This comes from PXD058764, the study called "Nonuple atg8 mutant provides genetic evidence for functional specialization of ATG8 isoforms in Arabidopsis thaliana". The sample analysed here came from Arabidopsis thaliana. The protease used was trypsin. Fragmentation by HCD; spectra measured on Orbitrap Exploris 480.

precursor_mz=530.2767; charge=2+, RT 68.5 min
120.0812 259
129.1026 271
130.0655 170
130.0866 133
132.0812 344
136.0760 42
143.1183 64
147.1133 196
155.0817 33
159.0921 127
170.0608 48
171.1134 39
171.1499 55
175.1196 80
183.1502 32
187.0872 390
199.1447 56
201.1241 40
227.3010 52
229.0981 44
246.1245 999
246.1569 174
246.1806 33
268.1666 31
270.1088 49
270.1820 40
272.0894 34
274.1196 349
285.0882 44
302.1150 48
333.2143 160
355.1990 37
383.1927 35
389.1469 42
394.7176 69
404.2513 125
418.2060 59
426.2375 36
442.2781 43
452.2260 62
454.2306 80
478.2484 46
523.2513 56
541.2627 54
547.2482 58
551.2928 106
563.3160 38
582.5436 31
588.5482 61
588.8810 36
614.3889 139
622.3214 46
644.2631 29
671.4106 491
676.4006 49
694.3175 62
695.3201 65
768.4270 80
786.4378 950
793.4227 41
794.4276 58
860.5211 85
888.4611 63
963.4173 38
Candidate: SWDGPLASVK (prob. 0.99)
Modified residues: none
Elemental formula: C48H74N12O15
Error: -0.8 ppm
Explained intensity: 56%
Cleavages seen: 7 of 9
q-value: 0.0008
Neutral mass: 1058.539 Da
Peptide ends: one end was not made by the enzyme
Order not shown by the fragments: S1-W2, P5-L6
Fragment annotation:
- 129.1026: y1-H2O
- 130.0866: y1-NH3
- 147.1133: y1
- 155.0817: internal-GP
- 159.0921: imm. W
- 246.1245: a2
- 246.1806: y2
- 268.1666: internal-GPL
- 270.1088: internal-DGP
- 274.1196: b2
- 302.1150: internal-WD
- 333.2143: y3
- 383.1927: internal-DGPL
- 389.1469: b3
- 404.2513: y4
- 478.2484: y9-NH3 2+
- 614.3889: y6
- 671.4106: y7
- 768.4270: y8-H2O
- 786.4378: y8